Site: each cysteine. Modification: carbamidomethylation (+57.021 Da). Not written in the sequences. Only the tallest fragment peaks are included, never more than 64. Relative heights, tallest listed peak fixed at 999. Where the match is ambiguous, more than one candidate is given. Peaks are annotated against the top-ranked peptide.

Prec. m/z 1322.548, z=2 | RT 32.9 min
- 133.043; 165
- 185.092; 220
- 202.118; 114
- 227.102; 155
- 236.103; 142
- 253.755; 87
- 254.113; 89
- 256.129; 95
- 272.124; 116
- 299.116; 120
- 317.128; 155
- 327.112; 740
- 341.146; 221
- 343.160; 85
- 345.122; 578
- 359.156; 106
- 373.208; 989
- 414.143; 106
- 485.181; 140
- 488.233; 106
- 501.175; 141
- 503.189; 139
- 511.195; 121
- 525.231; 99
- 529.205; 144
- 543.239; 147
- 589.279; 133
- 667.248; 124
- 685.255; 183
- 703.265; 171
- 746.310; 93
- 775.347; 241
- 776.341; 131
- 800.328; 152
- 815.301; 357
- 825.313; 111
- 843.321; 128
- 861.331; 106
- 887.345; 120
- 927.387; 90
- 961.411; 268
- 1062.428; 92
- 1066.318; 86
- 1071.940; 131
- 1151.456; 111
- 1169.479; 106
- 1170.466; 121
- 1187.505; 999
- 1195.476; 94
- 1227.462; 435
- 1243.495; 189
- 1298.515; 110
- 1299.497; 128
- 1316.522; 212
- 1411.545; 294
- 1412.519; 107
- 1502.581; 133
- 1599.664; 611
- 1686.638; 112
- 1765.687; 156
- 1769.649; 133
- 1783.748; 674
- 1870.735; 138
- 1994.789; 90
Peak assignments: y3 +PEK = 373.208, y4 +D = 488.233, y5 +T = 589.279, y7 +GE = 775.347, y9 +GE = 961.411, y11 +PE = 1187.505, y15 = 1599.664, y15^2+ = 800.328, y17 +PS = 1783.748, y22^2+ = 1151.456, y24^2+ +PS = 1243.495, b3 +SAP = 256.129, b4 +S = 343.160, b5 +C = 503.189, b9 = 861.331, y11-H2O = 1169.479, y11-NH3 = 1170.466, y12-H2O = 1298.515, y18-NH3^2+ = 927.387, b5-H2O = 485.181, b9-H2O = 843.321, internal PS = 185.092, internal EP = 227.102, internal PSS-H2O = 254.113, internal PSS = 272.124, internal PSC-H2O = 327.112, internal PSC = 345.122, internal PSSS = 359.156, internal PSCPS = 529.205, internal PSSSPS = 543.239, immonium C(cam) = 133.043
Top candidate: SAPSCPSSSPSPGEEPEGEGETDPEK (high)
PTMs: only the fixed ones
Elemental formula: C106H162N28O49S
Monoisotopic mass: 2643.0766 Da
Share of listed intensity explained: 62%
Protein match: Solute carrier family 12 member 5 (SLC12A5, Q9H2X9)
Species: Homo sapiens
Residues whose order the peaks leave open: S1-A2, P6-S9, P10-S11, P12-E15, P16-E17, G18-E19, G20-E21, P24-K26

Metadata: Source organism: Homo sapiens. Sample details: clinical group: histologically normal; time: adult; material: retina; extract: basic reversed-phase peptide fractionation; method: basic reversed-phase fractionation, LTQ Orbitrap Elite; fraction: 09. MS/MS fragmentation: HCD.